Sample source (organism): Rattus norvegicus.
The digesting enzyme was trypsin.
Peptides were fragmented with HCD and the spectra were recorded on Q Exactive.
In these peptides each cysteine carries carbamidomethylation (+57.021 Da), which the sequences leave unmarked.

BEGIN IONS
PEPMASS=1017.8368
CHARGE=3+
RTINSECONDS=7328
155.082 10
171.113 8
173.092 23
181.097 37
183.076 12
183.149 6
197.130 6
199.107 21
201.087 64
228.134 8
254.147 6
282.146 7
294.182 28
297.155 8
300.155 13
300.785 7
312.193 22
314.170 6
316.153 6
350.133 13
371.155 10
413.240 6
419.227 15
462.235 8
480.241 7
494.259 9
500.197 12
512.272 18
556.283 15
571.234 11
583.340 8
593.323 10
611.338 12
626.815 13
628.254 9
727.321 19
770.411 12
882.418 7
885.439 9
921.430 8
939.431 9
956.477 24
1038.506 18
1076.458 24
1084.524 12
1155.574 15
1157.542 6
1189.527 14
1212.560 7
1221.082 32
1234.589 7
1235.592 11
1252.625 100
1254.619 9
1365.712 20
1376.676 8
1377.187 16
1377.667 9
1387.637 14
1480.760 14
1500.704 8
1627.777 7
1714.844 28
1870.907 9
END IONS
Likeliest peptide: EAVPTLPGSEEAGVSFDLPAQADTLHSANK (almost certain)
Calculated mass: 3050.4833 Da
Intensity explained: 73%
Measured neutral mass: 3050.489 Da
Order not fixed by the main ion series: E1-A2, P4-L6, P7-A12, G13-V14, S15-D17, T24-L25, S27-K30
Labelled peaks: int(PG) at 155.082 | int(AV) at 171.113 | a2 at 173.092 | int(PT-H2O) at 181.097 | b2-H2O at 183.076 | int(VP) at 197.130 | int(PT) at 199.107 | b2 at 201.087 | int(AGV) at 228.134 | b3-H2O at 282.146 | int(PTL-H2O) at 294.182 | int(PAQ) at 297.155 | b3 at 300.155 | int(PTL) at 312.193 | int(SFD) at 350.133 | int(PGSE) at 371.155 | y4 at 419.227 | b5-H2O at 480.241 | int(PGSEE) at 500.197 | y5 at 556.283 | int(PGSEEA) at 571.234 | a6 at 583.340 | b6-H2O at 593.323 | b6 at 611.338 | y12++ at 626.815 | y7 at 770.411 | y8 at 885.439 | y9 at 956.477 | y10 at 1084.524 | y11 at 1155.574 | y24-NH3++ at 1212.560 | y24++ at 1221.082 | y12-NH3 at 1235.592 | y12 at 1252.625 | y13 at 1365.712 | y27++ at 1376.676 | y27++ M+1 at 1377.187 | y16 at 1714.844 | y18 at 1870.907